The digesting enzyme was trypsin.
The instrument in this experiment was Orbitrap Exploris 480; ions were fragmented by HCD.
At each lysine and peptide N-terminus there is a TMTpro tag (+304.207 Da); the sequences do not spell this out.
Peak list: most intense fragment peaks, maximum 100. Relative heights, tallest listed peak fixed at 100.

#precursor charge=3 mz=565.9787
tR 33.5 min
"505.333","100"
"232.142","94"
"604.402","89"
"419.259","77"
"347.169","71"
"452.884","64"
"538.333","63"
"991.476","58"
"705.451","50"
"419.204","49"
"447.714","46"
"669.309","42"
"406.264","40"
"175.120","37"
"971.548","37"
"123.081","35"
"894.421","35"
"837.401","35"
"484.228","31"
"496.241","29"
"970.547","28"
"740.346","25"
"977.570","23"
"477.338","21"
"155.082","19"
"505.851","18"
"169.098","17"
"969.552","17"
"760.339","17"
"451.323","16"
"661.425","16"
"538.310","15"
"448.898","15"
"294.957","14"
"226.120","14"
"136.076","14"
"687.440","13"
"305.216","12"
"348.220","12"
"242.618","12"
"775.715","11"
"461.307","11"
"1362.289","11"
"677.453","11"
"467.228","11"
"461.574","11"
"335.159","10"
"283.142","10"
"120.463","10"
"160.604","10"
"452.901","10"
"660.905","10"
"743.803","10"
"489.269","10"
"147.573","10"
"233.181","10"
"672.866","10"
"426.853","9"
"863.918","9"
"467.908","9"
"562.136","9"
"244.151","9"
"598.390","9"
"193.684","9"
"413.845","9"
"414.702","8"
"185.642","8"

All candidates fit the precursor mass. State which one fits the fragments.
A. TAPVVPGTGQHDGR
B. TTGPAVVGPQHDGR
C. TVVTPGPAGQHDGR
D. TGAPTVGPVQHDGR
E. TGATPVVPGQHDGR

Candidate C: TVVTPGPAGQHDGR.

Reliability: 99%
Peak labels: PG internal at 155.082 | PA internal at 169.098 | y1+ at 175.120 | GPA internal at 226.120 | y2+ at 232.142 | y4++ at 242.618 | GPAG internal at 283.142 | intact tag at 305.216 | y6++ at 335.159 | y3+ at 347.169 | b1+ at 406.264 | y8++ at 419.204 | y9++ at 447.714 | a2+ at 477.338 | y4+ at 484.228 | y10++ at 496.241 | b2+ at 505.333 | b3+ at 604.402 | y6+ at 669.309 | a4+ at 677.453 | b4-H2O+ at 687.440 | b4+ at 705.451 | y7+ at 740.346 | y8+ at 837.401 | y9+ at 894.421 | y10+ at 991.476